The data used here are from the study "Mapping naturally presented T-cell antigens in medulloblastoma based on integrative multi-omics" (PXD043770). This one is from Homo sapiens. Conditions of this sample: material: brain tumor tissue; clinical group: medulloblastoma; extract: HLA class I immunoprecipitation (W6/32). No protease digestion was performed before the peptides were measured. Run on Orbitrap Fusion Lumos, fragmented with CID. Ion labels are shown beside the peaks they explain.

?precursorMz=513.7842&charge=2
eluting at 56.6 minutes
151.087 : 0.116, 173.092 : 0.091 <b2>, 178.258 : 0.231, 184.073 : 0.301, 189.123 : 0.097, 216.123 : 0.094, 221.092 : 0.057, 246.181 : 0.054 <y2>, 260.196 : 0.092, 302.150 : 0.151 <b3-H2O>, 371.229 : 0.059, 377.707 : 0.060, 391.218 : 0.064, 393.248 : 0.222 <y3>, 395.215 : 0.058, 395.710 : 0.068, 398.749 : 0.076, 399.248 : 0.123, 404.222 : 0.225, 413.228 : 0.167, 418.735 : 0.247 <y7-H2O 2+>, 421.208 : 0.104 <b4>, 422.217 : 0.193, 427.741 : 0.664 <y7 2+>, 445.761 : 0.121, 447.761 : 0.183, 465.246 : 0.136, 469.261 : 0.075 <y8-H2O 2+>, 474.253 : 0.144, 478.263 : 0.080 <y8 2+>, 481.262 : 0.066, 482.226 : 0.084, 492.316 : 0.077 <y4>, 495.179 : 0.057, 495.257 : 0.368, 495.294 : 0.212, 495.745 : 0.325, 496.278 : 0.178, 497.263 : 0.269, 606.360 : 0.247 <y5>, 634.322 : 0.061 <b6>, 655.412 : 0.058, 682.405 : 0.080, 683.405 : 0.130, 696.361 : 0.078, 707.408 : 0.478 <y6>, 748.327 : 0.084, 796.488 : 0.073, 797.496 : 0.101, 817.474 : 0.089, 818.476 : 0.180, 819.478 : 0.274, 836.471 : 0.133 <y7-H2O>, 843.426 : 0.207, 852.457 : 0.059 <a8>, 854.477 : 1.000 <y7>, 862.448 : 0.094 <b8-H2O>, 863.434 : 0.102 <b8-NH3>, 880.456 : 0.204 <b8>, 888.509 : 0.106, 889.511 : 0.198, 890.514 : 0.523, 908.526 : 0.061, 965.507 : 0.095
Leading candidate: ATFTNVFVK
Conf.: secure, 99%
Molecular formula: C49H75N11O13 | Precursor error: -0.7 ppm | Matched intensity: 39% | Cleavages seen: 8 of 8 | Observed mass: 1025.554 Da